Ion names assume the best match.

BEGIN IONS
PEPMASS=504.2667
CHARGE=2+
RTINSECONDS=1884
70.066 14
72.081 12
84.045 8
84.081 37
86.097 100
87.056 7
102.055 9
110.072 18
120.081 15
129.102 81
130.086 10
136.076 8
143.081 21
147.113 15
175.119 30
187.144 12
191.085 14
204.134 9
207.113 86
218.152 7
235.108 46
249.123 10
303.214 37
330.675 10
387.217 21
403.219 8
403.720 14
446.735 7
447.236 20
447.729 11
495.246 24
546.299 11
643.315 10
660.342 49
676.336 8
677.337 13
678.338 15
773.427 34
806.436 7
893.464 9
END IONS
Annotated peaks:
86.097	immonium L/I
207.113	a2+
660.342	y5+
235.108	b2+
84.081	immonium K-NH3
303.214	y2+
773.427	y6+
175.119	y1+
387.217	y6++
120.081	immonium F
546.299	y4+
330.675	y5++
643.315	y5-NH3+
84.045	immonium Q-NH3
87.056	immonium N
Matches: {"SFINQDKR": 0.99}
Modifications: none
Precursor mass error: -0.7 ppm
Share of listed intensity explained: 57%
Bonds covered: 5 of 7
Order taken from the database: S1-F2, Q5-D6

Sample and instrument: Species listed for the study: Homo sapiens and Mus musculus. The enzyme used for digestion was trypsin. Data were collected on Q Exactive.